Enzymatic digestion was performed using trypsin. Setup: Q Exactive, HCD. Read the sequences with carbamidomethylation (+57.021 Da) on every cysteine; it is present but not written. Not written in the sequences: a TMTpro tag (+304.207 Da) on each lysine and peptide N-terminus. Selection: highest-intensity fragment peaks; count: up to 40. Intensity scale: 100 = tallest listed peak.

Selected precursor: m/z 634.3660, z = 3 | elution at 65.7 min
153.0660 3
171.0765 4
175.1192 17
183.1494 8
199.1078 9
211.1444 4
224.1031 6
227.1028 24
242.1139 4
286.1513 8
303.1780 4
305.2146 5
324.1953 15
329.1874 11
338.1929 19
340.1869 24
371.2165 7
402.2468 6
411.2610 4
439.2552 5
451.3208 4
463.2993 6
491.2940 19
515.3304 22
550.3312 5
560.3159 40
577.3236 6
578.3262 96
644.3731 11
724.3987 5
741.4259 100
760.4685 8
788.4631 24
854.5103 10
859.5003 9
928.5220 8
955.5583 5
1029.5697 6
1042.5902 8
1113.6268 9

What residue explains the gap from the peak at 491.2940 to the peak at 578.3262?
The gap comes to 87.0322. The residue that fits is serine (S), residue mass 87.0320.

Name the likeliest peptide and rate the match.
WSPIASTLPELVQR
Assignment confidence: 0.99

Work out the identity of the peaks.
{"y1": 175.1192, "int. PI-28": 183.1494, "int. PE-28": 199.1078, "int. PI": 211.1444, "int. PE": 227.1028, "y2-17": 286.1513, "y2": 303.1780, "tag ion": 305.2146, "int. LPE": 340.1869, "y6^2": 371.2165, "y3": 402.2468, "int. PELV": 439.2552, "a1": 463.2993, "b1": 491.2940, "y4": 515.3304, "a2": 550.3312, "b2-18": 560.3159, "b2": 578.3262, "y5": 644.3731, "y6-17": 724.3987, "y6": 741.4259, "a4": 760.4685, "b4": 788.4631, "y7": 854.5103, "b5": 859.5003, "b6-18": 928.5220, "y8": 955.5583, "b7-18": 1029.5697, "y9": 1042.5902, "y10": 1113.6268}

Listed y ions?
y1, y2, y3, y4, y5, y6, y7, y8, y9 and y10.